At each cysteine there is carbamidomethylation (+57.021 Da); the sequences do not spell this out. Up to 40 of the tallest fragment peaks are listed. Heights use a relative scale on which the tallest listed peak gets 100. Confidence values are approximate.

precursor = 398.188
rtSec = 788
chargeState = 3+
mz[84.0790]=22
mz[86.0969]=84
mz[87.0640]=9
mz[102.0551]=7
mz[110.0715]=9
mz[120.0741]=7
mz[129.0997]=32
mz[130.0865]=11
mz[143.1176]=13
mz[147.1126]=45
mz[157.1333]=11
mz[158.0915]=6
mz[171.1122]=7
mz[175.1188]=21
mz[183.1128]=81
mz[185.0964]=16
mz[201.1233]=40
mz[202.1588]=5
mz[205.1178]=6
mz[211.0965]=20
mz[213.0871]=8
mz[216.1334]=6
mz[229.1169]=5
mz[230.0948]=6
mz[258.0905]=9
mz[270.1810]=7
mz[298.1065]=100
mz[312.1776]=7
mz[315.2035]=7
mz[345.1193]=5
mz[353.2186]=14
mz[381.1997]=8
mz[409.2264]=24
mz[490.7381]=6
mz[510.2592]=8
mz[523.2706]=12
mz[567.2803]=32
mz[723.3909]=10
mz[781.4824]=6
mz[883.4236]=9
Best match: PDPCSLNPHR
Conf.: firm, 99%
Other contenders: none close
PTMs: only the fixed ones; Monoisotopic mass: 1191.5455 Da; Matched intensity: 27%; Cleavages seen: 7 of 9; Source protein: Mucin-2 (Muc2, Q80Z19); Residues: 1032-1041; Species: Mus musculus; Termini: one end was not made by the enzyme
Explained peaks:
* 175.1188 = y1
* 312.1776 = y2
* 409.2264 = y3
* 205.1178 = y3²⁺
* 523.2706 = y4
* 723.3909 = y6
* 883.4236 = y7
* 490.7381 = y8²⁺
* 213.0871 = b2
* 158.0915 = y1-NH3
* 86.0969 = immonium L/I
* 110.0715 = immonium H

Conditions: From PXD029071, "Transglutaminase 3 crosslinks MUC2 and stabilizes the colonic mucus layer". Origin (species): Mus musculus. The study asks whether transglutaminase 3 (TGM3) cross-links the MUC2 mucin and stabilizes the colonic mucus layer. Colonic mucus from wild-type and Tgm3 knockout mice was separated by composite agarose-PAGE, and MUC2 bands were excised and analysed by LC-MS/MS to characterise the mucin. The sample: strain: C57BL/6N; material: colonic mucus, MUC2 gel band; genotype: wild type. The protein sample was treated with trypsin for digestion. Spectra from Q Exactive HF.